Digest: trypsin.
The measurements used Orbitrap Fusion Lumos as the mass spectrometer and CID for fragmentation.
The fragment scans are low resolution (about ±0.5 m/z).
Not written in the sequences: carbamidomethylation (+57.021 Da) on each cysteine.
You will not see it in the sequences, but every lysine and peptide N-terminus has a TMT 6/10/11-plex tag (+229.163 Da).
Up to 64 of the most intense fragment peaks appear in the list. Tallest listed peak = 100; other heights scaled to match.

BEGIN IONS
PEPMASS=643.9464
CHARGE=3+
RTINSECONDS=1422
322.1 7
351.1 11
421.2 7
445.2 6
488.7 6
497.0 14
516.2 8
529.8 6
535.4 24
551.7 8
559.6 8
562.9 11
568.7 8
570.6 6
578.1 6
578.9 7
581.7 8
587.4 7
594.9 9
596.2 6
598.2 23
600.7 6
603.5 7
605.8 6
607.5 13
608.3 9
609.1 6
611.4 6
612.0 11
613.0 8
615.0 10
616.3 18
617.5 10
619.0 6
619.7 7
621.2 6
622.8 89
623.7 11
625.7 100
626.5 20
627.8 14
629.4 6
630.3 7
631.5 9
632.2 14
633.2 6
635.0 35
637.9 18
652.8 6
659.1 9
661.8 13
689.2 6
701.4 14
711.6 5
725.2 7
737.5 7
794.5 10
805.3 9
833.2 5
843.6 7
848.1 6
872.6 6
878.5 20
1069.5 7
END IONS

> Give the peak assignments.
mz,ion
322.1,y2+ +M(ox)R
421.2,y3+ +V
622.8,y5+ +SN
737.5,y6+ +D
794.5,y7+ +G
1069.5,y9+ +DC
445.2,b2+ +SQ
630.3,b5+ +AGG
701.4,b6+ +A
805.3,b14++
878.5,b15++ +M(ox)
535.4,y4+ or y9++
623.7,y5+ isotope

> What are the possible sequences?
  SQAGGACDCGDSNVM(ox)R (prob. 99%)

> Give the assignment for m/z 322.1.
Peak at m/z 322.1, assigned y2+: the last 2 residues (MR), charge 1+.

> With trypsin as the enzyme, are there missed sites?
Count: 0.